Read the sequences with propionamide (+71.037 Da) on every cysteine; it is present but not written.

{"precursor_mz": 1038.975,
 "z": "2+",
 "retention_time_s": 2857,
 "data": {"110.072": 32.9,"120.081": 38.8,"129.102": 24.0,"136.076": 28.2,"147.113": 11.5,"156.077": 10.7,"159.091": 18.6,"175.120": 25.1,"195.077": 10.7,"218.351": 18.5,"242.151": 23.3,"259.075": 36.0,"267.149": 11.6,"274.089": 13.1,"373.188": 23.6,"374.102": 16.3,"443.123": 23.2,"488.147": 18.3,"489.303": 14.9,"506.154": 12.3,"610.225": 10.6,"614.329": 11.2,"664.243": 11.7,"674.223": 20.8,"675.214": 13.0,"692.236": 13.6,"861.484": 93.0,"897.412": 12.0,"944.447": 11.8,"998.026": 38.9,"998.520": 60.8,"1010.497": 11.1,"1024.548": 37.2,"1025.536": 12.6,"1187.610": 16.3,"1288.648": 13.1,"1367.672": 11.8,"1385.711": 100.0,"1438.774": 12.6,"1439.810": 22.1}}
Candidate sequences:
1. EM(ox)DNWPTYYPFQLQTK - secure
PTMs: oxidation on M2 | Molecular formula: C96H133N21O29S | Calculated monoisotopic mass: 2075.9299 Da | Measured neutral mass: 2075.935 Da
Assigned peaks:
120.081 → F immonium
129.102 → y1-H2O
136.076 → Y immonium
147.113 → y1
159.091 → W immonium
242.151 → internal QL
259.075 → b2-H2O
373.188 → internal PFQ
374.102 → b3-H2O
488.147 → b4-H2O
489.303 → y4
506.154 → b4
614.329 → internal PFQLQ
664.243 → a5
674.223 → b5-H2O
675.214 → b5-NH3
692.236 → b5
861.484 → y7
1024.548 → y8
1187.610 → y9
1288.648 → y10
1385.711 → y11

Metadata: Digestion: trypsin. The data come from Q Exactive.